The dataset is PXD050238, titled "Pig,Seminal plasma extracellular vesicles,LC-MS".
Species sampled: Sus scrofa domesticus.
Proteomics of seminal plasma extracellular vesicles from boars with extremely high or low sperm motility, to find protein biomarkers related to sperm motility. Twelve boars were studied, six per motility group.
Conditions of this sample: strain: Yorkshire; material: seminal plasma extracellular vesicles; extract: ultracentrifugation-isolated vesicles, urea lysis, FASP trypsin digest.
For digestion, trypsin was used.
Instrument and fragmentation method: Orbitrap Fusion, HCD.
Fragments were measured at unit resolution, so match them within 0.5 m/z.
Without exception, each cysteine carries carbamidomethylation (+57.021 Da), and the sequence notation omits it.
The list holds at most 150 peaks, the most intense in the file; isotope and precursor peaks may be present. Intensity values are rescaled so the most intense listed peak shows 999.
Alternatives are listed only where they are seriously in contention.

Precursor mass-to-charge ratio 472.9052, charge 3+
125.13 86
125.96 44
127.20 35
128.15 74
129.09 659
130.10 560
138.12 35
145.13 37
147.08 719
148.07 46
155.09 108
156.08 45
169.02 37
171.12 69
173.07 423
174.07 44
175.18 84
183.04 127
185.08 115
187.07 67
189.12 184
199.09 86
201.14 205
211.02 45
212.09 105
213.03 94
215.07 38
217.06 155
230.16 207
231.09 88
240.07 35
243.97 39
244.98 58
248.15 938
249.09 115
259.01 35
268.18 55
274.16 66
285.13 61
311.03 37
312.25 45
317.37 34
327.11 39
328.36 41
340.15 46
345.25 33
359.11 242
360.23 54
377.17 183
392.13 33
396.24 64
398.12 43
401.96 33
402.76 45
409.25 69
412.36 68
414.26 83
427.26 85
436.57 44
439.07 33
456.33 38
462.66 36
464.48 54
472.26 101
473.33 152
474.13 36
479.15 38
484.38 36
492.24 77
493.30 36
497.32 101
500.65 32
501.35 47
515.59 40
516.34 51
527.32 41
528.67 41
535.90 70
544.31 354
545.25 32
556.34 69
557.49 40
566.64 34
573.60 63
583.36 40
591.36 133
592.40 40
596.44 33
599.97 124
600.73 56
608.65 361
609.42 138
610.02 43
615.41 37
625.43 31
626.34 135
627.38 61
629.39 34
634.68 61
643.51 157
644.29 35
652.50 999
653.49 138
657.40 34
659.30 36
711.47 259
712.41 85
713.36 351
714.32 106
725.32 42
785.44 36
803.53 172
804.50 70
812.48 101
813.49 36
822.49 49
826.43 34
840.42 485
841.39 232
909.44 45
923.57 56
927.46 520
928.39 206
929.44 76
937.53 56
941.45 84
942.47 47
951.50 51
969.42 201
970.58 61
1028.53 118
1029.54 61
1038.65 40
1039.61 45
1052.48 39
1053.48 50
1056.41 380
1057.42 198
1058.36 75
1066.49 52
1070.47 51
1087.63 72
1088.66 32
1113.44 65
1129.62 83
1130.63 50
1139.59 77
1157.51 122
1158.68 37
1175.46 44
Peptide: LSEGARPDVDETK [0.99]
PTMs: none; Theoretical neutral mass: 1415.6892 Da; Error: +3.2 ppm; Share of listed intensity explained: 41%; Bonds covered: 10 of 12; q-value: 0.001
Matched peaks: 129.09 y1-H2O, 147.08 y1, 173.07 a2, 183.04 b2-H2O, 189.12 y3^2, 201.14 b2, 230.16 y2-H2O, 248.15 y2, 359.11 y3-H2O or a4, 377.17 y3, 492.24 y4, 544.31 y10^2, 591.36 y5, 592.40 y5 iso1, 599.97 y11-H2O^2, 608.65 y11^2, 643.51 y12-H2O^2, 652.50 y12^2, 711.47 b7, 712.41 b7 iso1, 803.53 y7, 804.50 y7 iso1, 826.43 b8, 941.45 y8-H2O, 1087.63 y10, 1088.66 y10 iso1